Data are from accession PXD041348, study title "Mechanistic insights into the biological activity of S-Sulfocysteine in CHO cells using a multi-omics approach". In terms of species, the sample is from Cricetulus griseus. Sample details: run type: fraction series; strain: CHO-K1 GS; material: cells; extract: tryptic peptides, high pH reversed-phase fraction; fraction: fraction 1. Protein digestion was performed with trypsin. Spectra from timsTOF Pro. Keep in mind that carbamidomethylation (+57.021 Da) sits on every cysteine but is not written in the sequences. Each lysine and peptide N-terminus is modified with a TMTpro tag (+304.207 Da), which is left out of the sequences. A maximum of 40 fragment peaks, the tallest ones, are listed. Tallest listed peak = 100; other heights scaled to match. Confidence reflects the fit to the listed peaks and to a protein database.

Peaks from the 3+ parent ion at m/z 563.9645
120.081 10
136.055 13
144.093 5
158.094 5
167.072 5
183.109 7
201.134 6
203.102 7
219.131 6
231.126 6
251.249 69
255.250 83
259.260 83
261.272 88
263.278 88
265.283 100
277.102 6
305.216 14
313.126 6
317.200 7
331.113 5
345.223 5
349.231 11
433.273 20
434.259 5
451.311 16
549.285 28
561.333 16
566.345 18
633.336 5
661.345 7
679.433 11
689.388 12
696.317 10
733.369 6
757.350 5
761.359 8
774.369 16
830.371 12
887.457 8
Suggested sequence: EDM(ox)ESVLDK (good)
Mods: oxidation on M3; Formula: C59[13C]14H122N12[15N]4O26S; Matched intensity: 15%; Protein match: Signal recognition particle receptor subunit alpha (Srpra, G3HFJ5); Protein positions: 334-342; Taxon: Cricetulus griseus; Order not fixed by the main ion series: S5-V6
Fragment matches: tag ion = 305.216 | y_5++ = 433.273 | b_1+ = 434.259 | y_1+ = 451.311 | b_2+ = 549.285 | y_2+ = 566.345 | y_3+ = 679.433 | b_3+ = 696.317